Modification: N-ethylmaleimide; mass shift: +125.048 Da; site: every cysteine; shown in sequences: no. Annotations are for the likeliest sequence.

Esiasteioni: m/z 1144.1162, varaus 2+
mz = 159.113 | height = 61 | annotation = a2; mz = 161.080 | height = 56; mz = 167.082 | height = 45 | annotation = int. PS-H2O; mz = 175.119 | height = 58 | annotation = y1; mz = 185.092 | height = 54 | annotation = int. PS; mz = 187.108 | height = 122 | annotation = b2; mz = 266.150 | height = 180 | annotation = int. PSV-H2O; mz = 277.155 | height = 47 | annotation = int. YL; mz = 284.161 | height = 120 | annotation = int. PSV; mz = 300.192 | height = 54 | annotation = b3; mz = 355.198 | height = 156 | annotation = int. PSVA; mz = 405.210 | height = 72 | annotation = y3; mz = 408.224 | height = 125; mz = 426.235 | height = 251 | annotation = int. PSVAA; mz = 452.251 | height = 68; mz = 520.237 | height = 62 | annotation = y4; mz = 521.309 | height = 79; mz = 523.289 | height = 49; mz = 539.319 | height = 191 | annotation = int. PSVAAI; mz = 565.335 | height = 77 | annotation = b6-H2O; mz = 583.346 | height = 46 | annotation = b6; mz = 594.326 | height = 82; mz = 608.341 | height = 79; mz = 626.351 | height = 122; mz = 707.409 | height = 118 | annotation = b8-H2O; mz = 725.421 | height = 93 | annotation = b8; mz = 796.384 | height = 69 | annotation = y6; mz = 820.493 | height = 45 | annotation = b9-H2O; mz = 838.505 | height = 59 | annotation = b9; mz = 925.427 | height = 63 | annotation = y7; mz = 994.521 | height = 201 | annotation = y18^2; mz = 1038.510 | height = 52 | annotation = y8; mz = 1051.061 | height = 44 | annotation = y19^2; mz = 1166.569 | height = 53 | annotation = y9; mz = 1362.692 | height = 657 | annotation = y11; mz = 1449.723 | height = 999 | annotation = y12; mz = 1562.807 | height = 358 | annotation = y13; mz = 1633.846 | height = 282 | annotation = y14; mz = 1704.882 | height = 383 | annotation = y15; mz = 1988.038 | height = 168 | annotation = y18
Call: SVIPSVAAISPVQIEYLDETR
Match probability: 0.99
Not ruled out: none close
Mods: none | Chemical formula: C102H167N25O34 | Calculated monoisotopic mass: 2286.2107 Da | Precursor mass error: +3.1 ppm | Explained intensity: 89% | Backbone bonds with an ion: 14 of 20 | Measured neutral mass: 2286.218 Da | Order taken from the database: S1-V2, P4-V6, P11-V12, Y16-L17, E19-T20

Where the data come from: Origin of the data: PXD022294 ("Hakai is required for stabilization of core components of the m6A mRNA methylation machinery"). This sample is of Drosophila melanogaster origin. The sample: strain: S2R+; material: cells; genotype: control knockdown (lacZ dsRNA). Proteins were cut into peptides with trypsin. Setup: Q Exactive Plus, HCD.